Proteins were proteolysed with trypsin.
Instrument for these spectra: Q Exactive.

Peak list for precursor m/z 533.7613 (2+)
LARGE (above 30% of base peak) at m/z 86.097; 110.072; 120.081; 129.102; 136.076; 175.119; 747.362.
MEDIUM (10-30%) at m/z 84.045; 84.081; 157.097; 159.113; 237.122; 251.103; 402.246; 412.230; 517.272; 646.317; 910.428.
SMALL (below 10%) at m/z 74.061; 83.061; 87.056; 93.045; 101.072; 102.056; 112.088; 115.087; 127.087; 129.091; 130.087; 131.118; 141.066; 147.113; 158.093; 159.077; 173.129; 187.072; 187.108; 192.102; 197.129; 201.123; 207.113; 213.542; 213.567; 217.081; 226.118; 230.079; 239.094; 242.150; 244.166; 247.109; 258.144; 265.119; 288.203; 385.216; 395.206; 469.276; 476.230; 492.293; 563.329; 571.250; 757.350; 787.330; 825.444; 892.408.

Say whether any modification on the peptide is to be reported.
None.

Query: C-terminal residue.
That is arginine (R).

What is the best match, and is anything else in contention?
GVYTEDNLR
ID confidence: very strong

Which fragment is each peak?
imm(Y) (136.076); a2 (129.102); imm(L/I) (86.097); y6 (747.362); y1 (175.119); y7 (910.428); y5 (646.317); y3 (402.246); y4 (517.272); imm(E-H2O) (84.045); b2 (157.097); int YT-CO (237.122); imm(E) (102.056); imm(N) (87.056); b8 (892.408); y1-NH3 (158.093); int YT (265.119); imm(T) (74.061); int YT-H2O (247.109); y3-NH3 (385.216); imm(R-NH3) (112.088); y2 (288.203); int DN (230.079)

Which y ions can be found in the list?
y1, y2, y3, y4, y5, y6 and y7.

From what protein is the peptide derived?
MICOS complex subunit MIC60 (DPMN_163049, A0A9D4EQH3), residues 664 to 672; the same sequence is also encoded elsewhere (other genes: 1).

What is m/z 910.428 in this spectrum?
m/z 910.428 is due to y7, that is, the last 7 residues (YTEDNLR), charge 1+.